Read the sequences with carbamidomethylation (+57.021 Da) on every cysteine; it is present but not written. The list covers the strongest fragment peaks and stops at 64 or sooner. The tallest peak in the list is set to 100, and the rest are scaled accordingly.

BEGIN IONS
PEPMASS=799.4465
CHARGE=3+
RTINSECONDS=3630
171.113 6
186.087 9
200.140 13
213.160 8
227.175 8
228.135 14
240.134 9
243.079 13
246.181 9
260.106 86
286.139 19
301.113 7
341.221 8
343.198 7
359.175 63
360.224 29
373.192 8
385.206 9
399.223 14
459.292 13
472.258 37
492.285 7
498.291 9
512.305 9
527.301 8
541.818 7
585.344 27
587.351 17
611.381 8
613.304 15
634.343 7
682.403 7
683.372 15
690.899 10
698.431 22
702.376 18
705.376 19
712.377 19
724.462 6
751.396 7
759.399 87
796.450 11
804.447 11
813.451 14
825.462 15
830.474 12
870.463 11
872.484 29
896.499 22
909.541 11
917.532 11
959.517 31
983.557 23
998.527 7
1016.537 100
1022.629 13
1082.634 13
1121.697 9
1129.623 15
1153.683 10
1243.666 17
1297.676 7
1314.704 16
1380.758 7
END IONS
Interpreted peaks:
171.113  VA internal
186.087  AN internal
200.140  QV-CO internal
213.160  VI internal
227.175  IL internal
228.135  QV internal
243.079  b(2)-NH3
246.181  y(2)
260.106  b(2)
286.139  DK(+42.01) internal
301.113  GDQ internal
341.221  QVI internal
343.198  y(3)-NH3
359.175  b(3)
360.224  y(3)
385.206  DK(+42.01)V internal
399.223  LDK(+42.01) internal
459.292  y(4)
472.258  b(4)
492.285  b(8) 2+
498.291  LDK(+42.01)V internal
512.305  LLDK(+42.01) internal
541.818  b(9) 2+
585.344  b(5)
587.351  y(5)
690.899  b(12) 2+
698.431  b(6)
702.376  y(6)
759.399  y(7)
813.451  b(7)
872.484  y(8)
959.517  y(9)
983.557  b(8)
998.527  y(10)-H2O
1016.537  y(10)
1082.634  b(9)
1129.623  y(11)
1243.666  y(12)
1297.676  y(13)-NH3
1314.704  y(13)
Suggested sequence: MQVILLDK(+42.01)VANLGSLGDQVNVK 99%
Share of listed intensity explained: 76% | Cleavages seen: 19 of 21 | Measured neutral mass: 2395.318 Da
Likely also present: HIYAQVIAPNGSEVLVAASTVEK (3+), giving y(6) 634.343, y(7) 705.376, b(6) 712.377, y(8) 804.447, b(7) 825.462, b(8) 896.499, y(9) 917.532

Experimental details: The protease used was trypsin. Fragmentation was carried out by HCD.